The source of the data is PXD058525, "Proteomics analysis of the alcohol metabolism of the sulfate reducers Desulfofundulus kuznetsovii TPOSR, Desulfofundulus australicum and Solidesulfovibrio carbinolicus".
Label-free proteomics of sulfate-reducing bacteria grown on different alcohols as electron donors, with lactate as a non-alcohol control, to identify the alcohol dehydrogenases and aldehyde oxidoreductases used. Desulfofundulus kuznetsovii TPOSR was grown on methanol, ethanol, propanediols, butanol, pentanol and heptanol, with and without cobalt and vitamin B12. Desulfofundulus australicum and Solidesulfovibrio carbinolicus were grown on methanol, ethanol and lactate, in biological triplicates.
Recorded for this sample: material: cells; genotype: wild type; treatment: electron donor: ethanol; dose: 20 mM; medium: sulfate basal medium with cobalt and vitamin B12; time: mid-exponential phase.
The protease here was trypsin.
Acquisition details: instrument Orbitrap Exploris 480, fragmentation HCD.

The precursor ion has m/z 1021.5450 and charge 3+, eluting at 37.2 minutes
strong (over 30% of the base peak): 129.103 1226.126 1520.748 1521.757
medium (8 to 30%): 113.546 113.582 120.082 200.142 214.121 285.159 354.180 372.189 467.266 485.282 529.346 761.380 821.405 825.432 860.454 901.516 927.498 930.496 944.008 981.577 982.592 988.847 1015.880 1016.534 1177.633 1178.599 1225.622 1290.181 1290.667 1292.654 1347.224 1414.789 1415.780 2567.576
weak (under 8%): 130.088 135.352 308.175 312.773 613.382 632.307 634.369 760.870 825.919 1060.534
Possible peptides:
1. VNASIKPSALFSQAKPMDFEGSVEGILAR - probable, 90%
Mods: none; Formula: C136H220N36O42S; Error: +7.3 ppm; Matched intensity: 47%; Bonds covered: 12 of 28; Protein match: L-glutamate gamma-semialdehyde dehydrogenase (C3Y92_01280, A0A4V0YQD7); Protein positions: 197-225; Residues whose order the peaks leave open: V1-N2, I5-K6, P7-L10, F11-Q13, P16-M17, F19-E20, G21-E24, G25-R29
Explained peaks:
y5	529.346
y9	901.516
y11	1177.633
y12	1292.654
y14	1520.748
y14(2+)	760.870
y16(2+)	860.454
y23(2+)	1225.622
b2	214.121
b3	285.159
b4	372.189
b10	981.577
b14	1414.789
b4-H2O	354.180
b5-H2O	467.266
precursor-NH3(3+)	1015.880
imm. F	120.082
b14 M+1	1415.780
y14 M+1	1521.757